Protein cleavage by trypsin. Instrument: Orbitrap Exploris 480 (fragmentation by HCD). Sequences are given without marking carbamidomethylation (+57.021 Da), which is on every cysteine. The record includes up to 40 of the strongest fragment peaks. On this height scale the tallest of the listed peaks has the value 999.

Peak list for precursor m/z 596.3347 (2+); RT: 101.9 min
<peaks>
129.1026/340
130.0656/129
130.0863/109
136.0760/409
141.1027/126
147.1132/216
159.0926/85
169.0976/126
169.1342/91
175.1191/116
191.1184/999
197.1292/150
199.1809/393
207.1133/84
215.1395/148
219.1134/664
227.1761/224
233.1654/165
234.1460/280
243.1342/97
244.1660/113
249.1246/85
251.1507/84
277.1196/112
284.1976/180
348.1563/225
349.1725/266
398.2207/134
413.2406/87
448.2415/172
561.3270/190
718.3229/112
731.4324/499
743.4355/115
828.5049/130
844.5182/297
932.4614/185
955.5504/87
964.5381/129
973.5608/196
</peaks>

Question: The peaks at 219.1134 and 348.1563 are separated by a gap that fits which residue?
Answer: Gap: 129.0429 | Match: glutamate (E) | Residue mass: 129.0426

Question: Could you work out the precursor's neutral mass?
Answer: Neutral mass = 2 × (m/z − 1.00728) = 1190.655 Da.

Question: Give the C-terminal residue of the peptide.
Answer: Lysine, i.e. K.

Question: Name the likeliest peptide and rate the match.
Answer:
#1 AFEIGLLVDSK - 99%

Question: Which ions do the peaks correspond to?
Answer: y1 at 147.1132, y2 at 234.1460, y3 at 349.1725, y4 at 448.2415, y5 at 561.3270, y7 at 731.4324, y8 at 844.5182, y9 at 973.5608, b2 at 219.1134, b3 at 348.1563, y1-H2O at 129.1026, y1-NH3 at 130.0863, y9-H2O at 955.5504, a2 at 191.1184, int. LL-CO at 199.1809, int. EI-CO at 215.1395, int. LL at 227.1761, int. EI at 243.1342, int. FE-CO at 249.1246, int. FE at 277.1196, int. IGL at 284.1976, int. EIGL at 413.2406